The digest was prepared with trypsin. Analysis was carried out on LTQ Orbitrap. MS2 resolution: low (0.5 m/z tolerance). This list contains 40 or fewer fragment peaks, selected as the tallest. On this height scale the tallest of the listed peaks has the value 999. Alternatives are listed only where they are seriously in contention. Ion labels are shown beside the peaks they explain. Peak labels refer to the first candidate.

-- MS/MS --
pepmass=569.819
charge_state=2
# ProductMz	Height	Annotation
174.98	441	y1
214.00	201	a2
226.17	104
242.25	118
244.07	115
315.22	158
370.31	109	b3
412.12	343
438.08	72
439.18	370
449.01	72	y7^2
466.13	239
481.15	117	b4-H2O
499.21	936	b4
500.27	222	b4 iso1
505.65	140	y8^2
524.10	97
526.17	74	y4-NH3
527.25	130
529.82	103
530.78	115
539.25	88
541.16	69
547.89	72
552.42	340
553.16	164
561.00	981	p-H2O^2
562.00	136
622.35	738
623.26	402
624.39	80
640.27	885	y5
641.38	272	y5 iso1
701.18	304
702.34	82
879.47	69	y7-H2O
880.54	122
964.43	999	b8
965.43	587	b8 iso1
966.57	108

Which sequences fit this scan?
1. (cam)-ALKEPPRDR	85%

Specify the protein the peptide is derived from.
Large ribosomal subunit protein uL11 (Rpl12, P35979), residues 84 to 92.

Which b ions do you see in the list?
b3, b4 and b8.

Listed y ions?
y1, y5, y7 and y8.